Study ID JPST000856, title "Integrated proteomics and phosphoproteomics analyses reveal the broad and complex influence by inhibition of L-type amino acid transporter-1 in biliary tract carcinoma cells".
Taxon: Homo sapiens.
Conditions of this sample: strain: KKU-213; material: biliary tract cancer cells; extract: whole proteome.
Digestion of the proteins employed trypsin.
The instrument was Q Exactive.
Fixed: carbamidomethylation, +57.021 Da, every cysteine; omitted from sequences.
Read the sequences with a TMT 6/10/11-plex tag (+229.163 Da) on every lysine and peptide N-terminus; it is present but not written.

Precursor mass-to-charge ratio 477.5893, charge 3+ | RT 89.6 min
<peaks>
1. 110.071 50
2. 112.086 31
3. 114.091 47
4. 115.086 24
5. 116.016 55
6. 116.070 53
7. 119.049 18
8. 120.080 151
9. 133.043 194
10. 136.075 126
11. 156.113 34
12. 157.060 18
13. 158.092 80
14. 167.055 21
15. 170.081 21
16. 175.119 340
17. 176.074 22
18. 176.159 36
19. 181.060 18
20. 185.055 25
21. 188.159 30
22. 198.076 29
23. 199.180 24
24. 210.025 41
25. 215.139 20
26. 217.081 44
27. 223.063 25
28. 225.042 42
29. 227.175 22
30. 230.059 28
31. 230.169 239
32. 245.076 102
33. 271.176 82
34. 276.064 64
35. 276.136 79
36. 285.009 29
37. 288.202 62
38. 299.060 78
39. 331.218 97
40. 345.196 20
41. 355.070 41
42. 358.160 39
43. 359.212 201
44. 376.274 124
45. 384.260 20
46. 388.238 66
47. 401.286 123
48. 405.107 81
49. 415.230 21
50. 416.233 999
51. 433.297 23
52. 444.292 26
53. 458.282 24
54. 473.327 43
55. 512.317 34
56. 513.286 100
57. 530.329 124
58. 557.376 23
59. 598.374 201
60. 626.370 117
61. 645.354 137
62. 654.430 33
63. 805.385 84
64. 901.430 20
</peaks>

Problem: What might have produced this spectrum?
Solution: EGPLCDELIR
Posterior probability: 99%

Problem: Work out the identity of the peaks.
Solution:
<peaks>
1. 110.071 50 ?
2. 112.086 31 immonium R-NH3
3. 114.091 47 ?
4. 115.086 24 ?
5. 116.016 55 ?
6. 116.070 53 ?
7. 119.049 18 ?
8. 120.080 151 ?
9. 133.043 194 immonium C(cam)
10. 136.075 126 ?
11. 156.113 34 ?
12. 157.060 18 ?
13. 158.092 80 y1-NH3
14. 167.055 21 ?
15. 170.081 21 ?
16. 175.119 340 y1
17. 176.074 22 ?
18. 176.159 36 ?
19. 181.060 18 ?
20. 185.055 25 ?
21. 188.159 30 ?
22. 198.076 29 ?
23. 199.180 24 int. LI-CO
24. 210.025 41 ?
25. 215.139 20 ?
26. 217.081 44 int. DE-CO
27. 223.063 25 ?
28. 225.042 42 ?
29. 227.175 22 int. LI
30. 230.059 28 ?
31. 230.169 239 intact tag
32. 245.076 102 int. DE
33. 271.176 82 y2-NH3
34. 276.064 64 int. CD
35. 276.136 79 ?
36. 285.009 29 ?
37. 288.202 62 y2
38. 299.060 78 ?
39. 331.218 97 a1
40. 345.196 20 ?
41. 355.070 41 ?
42. 358.160 39 int. DEL
43. 359.212 201 b1
44. 376.274 124 ?
45. 384.260 20 y3-NH3
46. 388.238 66 a2
47. 401.286 123 y3
48. 405.107 81 int. CDE
49. 415.230 21 ?
50. 416.233 999 b2
51. 433.297 23 ?
52. 444.292 26 ?
53. 458.282 24 ?
54. 473.327 43 ?
55. 512.317 34 y4-H2O
56. 513.286 100 b3
57. 530.329 124 y4
58. 557.376 23 ?
59. 598.374 201 a4
60. 626.370 117 b4
61. 645.354 137 y5
62. 654.430 33 ?
63. 805.385 84 y6
64. 901.430 20 b6
</peaks>

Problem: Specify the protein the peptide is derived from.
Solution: 116 kDa U5 small nuclear ribonucleoprotein component (EFTUD2, Q15029), residues 776 to 785.

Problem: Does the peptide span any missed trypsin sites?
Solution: Zero missed sites.

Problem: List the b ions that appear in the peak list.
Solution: b1, b2, b3, b4 and b6.

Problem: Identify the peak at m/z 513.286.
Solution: It is b3 at m/z 513.286: the first 3 residues (EGP), charge 1+.